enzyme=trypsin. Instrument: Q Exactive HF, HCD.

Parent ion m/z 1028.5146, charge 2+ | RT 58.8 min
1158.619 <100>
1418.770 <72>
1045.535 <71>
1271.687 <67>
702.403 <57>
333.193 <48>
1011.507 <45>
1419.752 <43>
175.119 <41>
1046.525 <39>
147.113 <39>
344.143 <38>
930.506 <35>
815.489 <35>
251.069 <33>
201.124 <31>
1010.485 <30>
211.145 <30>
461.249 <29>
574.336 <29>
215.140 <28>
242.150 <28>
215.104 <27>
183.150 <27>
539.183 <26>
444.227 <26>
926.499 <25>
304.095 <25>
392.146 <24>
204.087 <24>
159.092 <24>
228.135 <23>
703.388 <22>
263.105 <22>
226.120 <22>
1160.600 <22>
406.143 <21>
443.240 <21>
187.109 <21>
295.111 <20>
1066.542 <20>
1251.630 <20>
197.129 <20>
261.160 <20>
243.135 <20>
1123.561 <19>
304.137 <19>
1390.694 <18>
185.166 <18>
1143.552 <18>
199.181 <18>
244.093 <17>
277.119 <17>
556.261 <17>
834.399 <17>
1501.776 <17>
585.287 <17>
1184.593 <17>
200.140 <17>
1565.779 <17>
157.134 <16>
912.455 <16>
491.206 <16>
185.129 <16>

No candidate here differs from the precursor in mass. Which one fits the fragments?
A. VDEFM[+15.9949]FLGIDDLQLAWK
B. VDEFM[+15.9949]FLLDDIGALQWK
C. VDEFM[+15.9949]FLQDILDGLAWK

Option: B; peptide: VDEFM[+15.9949]FLLDDIGALQWK. The matched b and y ions number 9 for A, 15 for B and 10 for C.

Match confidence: probable
Fragment annotation: 147.113 [y1]; 333.193 [y2]; 461.249 [y3]; 574.336 [y4]; 702.403 [y6]; 815.489 [y7]; 930.506 [y8]; 1045.535 [y9]; 1158.619 [y10]; 1271.687 [y11]; 1418.770 [y12]; 1565.779 [y13]; 215.104 [b2]; 344.143 [b3]; 491.206 [b4]; 443.240 [y3-H2O]; 444.227 [y3-NH3]; 912.455 [y15-H2O++]; 834.399 [b7-CH4SO]; 187.109 [a2]; 157.134 [internal-AL-CO]; 185.129 [internal-AL]; 242.150 [internal-LQ]; 261.160 [internal-FL]; 277.119 [internal-EF]; 295.111 [internal-FM[+15.9949]]; 392.146 [internal-DEF]; 539.183 [internal-DEFM[+15.9949]]; 159.092 [immonium W]